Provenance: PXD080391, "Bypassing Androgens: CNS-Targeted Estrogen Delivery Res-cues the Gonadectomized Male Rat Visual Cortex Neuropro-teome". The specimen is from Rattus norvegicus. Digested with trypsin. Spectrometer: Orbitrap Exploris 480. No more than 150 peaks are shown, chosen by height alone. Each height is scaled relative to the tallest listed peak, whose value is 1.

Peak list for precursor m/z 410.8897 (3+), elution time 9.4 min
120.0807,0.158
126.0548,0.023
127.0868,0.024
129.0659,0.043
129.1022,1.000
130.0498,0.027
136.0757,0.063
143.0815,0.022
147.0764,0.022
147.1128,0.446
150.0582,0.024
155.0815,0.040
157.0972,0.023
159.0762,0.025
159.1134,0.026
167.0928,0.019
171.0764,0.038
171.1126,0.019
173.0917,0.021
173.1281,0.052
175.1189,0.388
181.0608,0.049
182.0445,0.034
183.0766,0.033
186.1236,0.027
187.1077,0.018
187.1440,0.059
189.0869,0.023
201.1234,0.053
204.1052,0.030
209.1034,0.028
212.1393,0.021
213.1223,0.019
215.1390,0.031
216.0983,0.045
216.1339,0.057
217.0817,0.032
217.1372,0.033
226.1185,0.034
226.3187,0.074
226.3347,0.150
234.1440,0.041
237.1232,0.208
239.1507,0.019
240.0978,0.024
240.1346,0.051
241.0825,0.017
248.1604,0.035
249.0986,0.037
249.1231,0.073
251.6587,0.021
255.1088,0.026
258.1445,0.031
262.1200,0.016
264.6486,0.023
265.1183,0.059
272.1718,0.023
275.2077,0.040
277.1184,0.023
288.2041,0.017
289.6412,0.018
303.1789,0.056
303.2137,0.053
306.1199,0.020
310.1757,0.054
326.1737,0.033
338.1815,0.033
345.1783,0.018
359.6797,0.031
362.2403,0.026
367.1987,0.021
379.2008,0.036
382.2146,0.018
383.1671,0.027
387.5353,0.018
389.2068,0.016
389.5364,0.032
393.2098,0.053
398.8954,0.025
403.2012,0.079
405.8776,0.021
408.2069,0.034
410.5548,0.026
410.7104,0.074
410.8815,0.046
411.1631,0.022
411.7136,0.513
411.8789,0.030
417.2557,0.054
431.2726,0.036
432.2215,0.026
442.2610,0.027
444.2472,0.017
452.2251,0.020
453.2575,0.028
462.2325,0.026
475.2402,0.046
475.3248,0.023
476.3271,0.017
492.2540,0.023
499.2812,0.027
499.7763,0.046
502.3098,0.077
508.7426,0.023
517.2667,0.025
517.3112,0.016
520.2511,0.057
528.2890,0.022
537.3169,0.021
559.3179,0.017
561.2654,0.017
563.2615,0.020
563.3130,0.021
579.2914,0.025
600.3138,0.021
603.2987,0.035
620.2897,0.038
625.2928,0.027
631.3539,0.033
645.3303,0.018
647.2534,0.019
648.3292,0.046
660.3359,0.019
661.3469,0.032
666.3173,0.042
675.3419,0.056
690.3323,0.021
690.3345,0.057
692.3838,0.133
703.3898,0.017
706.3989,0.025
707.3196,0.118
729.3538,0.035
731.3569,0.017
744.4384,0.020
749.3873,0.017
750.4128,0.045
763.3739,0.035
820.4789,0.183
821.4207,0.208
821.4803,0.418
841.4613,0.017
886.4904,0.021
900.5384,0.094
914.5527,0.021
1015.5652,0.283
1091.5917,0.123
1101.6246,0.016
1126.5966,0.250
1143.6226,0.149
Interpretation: SQDRLEAQKR 99%
Monoisotopic mass: 1229.6476 Da
Error: -0.3 ppm
Intensity explained: 18%
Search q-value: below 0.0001
Interpreted peaks:
175.1189 y1
303.2137 y2
431.2726 y3
502.3098 y4
251.6587 y4^2
631.3539 y5
744.4384 y6
900.5384 y7
1015.5652 y8
1143.6226 y9
216.0983 b2
600.3138 b5
729.3538 b6
442.2610 y7-NH3^2
499.2812 y8-H2O^2
499.7763 y8-NH3^2
1126.5966 y9-NH3
563.3130 y9-H2O^2